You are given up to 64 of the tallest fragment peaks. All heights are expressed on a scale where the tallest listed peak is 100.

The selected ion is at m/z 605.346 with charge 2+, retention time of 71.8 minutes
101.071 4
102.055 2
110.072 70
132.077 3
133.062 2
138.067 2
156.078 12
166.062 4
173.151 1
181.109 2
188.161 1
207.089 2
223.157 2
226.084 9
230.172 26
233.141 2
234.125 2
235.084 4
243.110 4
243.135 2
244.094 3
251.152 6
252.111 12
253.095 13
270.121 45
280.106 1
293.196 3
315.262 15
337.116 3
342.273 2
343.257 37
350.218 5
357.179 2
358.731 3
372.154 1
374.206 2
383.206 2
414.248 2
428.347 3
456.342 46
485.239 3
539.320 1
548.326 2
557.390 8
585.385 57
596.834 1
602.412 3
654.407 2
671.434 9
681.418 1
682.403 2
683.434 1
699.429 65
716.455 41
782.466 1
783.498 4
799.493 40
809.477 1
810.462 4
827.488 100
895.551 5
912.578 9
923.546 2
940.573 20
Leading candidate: [TMT6plex]-ILENQIHN
Estimated confidence: near certain, 99%
Formula: C50[13C]4H89N14[15N]O16; Backbone bonds with an ion: 7 of 7; Protein match: 4Fe-4S ferredoxin iron-sulfur binding domain protein (Dhaf_0675, B8FVV4); Protein's organism: Desulfitobacterium hafniense
Peaks accounted for: y1+ 133.062, y2+ 270.121, y3+ 383.206, b1+ 343.257, b2+ 456.342, b3+ 585.385, b4+ 699.429, b5+ 827.488, b6+ 940.573, b7++ 539.320, y2-H2O+ 252.111, y2-NH3+ 253.095, b4-H2O+ 681.418, b4-NH3+ 682.403, b5-H2O+ 809.477, b5-NH3+ 810.462, b6-NH3+ 923.546, a1+ 315.262, a2+ 428.347, a3+ 557.390, a4+ 671.434, a5+ 799.493, a6+ 912.578, prec-NH3++ 596.834, int IH-CO 223.157, int EN-H2O 226.084, int NQ 243.110, int LE 243.135, int EN 244.094, int IH 251.152, int LEN 357.179, int ENQ 372.154, int LENQ 485.239, Imm-Q 101.071, Imm-E 102.055, Imm-H 110.072, intact tag 230.172

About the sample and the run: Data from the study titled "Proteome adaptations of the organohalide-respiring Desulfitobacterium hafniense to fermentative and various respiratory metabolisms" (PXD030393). The sample under study is from Desulfitobacterium hafniense DCB-2. The peptides result from digestion with trypsin. Setup: Orbitrap Fusion Lumos, HCD.